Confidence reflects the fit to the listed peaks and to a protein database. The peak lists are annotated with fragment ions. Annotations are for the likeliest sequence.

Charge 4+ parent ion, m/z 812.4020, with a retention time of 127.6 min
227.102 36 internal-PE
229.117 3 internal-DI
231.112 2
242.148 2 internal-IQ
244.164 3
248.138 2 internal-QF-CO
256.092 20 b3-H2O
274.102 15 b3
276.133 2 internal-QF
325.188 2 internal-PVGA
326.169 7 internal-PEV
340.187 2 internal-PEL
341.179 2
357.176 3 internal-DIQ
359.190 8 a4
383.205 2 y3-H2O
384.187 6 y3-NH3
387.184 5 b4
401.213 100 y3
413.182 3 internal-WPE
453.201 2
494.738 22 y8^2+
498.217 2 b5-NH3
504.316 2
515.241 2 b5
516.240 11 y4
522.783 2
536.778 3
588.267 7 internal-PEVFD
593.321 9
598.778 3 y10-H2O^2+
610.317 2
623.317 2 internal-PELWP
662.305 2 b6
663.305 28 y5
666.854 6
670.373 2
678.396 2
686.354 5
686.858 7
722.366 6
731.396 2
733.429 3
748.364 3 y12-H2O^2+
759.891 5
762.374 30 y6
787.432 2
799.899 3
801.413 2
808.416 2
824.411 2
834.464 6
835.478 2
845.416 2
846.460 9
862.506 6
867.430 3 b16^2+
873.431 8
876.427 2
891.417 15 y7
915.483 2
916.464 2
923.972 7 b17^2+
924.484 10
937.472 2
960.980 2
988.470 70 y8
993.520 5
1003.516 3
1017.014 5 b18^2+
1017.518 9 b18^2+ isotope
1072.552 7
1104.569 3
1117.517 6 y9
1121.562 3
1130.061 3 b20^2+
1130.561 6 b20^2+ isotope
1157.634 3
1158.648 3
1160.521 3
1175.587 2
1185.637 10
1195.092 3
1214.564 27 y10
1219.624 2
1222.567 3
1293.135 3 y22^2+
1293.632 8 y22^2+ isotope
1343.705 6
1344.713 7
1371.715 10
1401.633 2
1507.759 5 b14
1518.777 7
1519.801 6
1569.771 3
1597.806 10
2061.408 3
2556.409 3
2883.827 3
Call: GTDIQFPVGAIHRDPELWPEPEVFDPER (secure)
Mods: none | Calculated mass: 3245.5782 Da | Precursor mass error: +0.2 ppm | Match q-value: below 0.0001 | Precursor neutral mass: 3245.579 Da | Order taken from the database: G1-D3, P7-D14, P15-E16, P26-R28

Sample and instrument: The sample was prepared from Mytilus edulis. The study tests how isolated mitochondria of the blue mussel respond to acute hypoxia-reoxygenation stress (10 min anoxia then 15 min reoxygenation) compared with normoxic controls. Enriched mitochondrial phosphoproteins were analysed by label-free LC-MS/MS in five biological replicates per condition. Sample details: material: digestive gland mitochondria; extract: phosphoprotein enrichment; treatment: normoxic control. Protease for the digest: trypsin. The instrument used was Q Exactive.